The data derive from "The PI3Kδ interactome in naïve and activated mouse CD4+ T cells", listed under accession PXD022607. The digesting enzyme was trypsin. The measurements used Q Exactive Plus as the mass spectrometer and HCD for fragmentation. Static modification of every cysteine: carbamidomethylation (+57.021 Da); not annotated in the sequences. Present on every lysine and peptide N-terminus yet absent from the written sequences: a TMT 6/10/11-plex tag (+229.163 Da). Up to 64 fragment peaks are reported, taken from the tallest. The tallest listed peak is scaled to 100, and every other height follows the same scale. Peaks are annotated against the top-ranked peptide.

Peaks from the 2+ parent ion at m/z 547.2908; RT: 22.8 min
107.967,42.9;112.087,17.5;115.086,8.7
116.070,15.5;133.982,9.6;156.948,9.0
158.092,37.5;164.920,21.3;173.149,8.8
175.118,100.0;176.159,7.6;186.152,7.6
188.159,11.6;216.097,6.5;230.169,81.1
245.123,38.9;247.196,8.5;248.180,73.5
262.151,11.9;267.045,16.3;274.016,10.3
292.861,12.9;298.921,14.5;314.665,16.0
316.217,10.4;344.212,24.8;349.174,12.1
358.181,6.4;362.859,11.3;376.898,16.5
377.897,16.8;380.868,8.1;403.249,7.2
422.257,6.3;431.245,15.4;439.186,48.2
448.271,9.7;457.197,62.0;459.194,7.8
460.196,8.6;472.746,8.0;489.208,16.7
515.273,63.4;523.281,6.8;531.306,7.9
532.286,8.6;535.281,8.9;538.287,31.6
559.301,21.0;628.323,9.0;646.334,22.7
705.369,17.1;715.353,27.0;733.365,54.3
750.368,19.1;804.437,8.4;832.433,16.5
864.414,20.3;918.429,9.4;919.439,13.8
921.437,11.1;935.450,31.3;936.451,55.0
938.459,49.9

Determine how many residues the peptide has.
Its length is 8 residues.

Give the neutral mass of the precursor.
The expression (m/z − 1.00728) × 2 evaluates to 1092.567 Da.

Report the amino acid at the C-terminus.
Arginine (R)

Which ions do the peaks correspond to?
imm R-NH3 112.087, y1-NH3 158.092, y1 175.118, whole tag 230.169, y2-NH3 245.123, y2 262.151, a1 316.217, b1 344.212, a2 403.249, b2 431.245, a3 531.306, y5 535.281, precursor-H2O²⁺ 538.287, b3 559.301, b4-H2O 628.323, b4 646.334, a5 705.369, b5-H2O 715.353, b5 733.365, y7 750.368, a6 804.437, b6 832.433

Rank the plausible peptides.
NSQSSVSR (confidence 99%)

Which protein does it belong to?
HAUS augmin-like complex, subunit 6 (Haus6, Q6NV99), residues 513 to 520; the same sequence is also encoded elsewhere (other genes: 1).

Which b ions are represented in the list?
b1, b2, b3, b4, b5 and b6.

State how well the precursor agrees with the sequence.
Against the calculated m/z of 547.2936, the error is -5.1 ppm.